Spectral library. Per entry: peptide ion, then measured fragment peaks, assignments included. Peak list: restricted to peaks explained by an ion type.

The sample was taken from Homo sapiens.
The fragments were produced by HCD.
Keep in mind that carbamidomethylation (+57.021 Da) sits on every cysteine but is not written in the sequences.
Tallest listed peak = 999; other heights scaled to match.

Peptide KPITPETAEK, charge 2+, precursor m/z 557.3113
129.102	559	y1-H2O
130.086	168	y1-NH3
147.113	374	y1
183.149	463	internal PI-CO
187.144	374	internal IT-CO
199.108	67	internal TP
209.129	72	b2-NH3
211.144	191	internal PI
215.139	93	internal IT
226.155	145	b2
227.103	168	internal PE
258.145	161	y2-H2O
276.156	160	y2
312.192	194	internal PIT
321.229	223	b3-H2O
328.150	157	internal TPE
339.240	113	b3
347.192	127	y3
399.187	147	internal PETA
422.276	112	b4-H2O
440.287	145	b4
448.239	264	y4
493.261	129	y9(2+)
528.230	137	internal PETAE
548.309	99	parent-H2O(2+)
548.799	84	parent-NH3(2+)
577.282	67	y5
639.338	82	internal PITPET
656.325	126	y6-H2O
666.385	71	b6
674.336	999	y6
757.368	94	y7-H2O
775.383	740	y7
838.467	88	b8
888.468	365	y8
967.508	133	b9
985.520	777	y9
Assignment confidence: very high

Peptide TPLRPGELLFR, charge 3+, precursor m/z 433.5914
112.087	54	immonium R-NH3
120.081	999	immonium F
157.108	48	y1-H2O
158.092	120	y1-NH3
171.113	108	a2
175.119	714	y1
284.123	41	internal PGE
305.161	84	y2-NH3
322.187	192	y2
367.243	84	internal PLR
399.908	129	y10(3+)
416.240	53	y7(2+)
418.246	35	y3-NH3
435.270	203	y3
494.289	124	y8(2+)
548.356	148	y4
550.832	520	y9(2+)
599.358	369	y10(2+)
650.359	123	internal PLRPGE
831.470	314	y7
Assignment confidence: very high

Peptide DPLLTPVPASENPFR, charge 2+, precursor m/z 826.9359
120.081	75	immonium F
169.097	24	internal PA
169.133	60	internal PV-CO
171.113	28	internal TP-CO
175.119	96	y1
181.097	26	internal TP-H2O
183.149	115	internal PL-CO
185.092	129	a2
197.128	35	internal PV
199.107	27	internal TP
199.180	25	internal LL-CO
211.144	157	internal PL
213.087	282	b2
215.139	38	internal LT
217.081	23	internal SE
227.175	25	internal LL
298.176	76	a3
308.160	157	b3-H2O
324.228	85	internal PLL
326.170	731	b3
328.223	24	internal LLT
385.170	26	internal PASE
402.213	45	y3-NH3
411.259	48	a4
419.239	57	y3
425.274	23	internal PLLT
439.254	229	b4
459.226	77	y8(2+)
499.212	45	internal PASEN
516.256	36	y4-NH3
522.292	57	b5-H2O
533.281	131	y4
540.301	155	b5
749.354	38	y6
820.395	24	y7
900.422	35	y8-NH3
917.445	433	y8
1016.517	38	y9
1113.566	999	y10
1196.594	27	y11-H2O
1214.613	403	y11
1327.696	154	y12
Assignment confidence: very high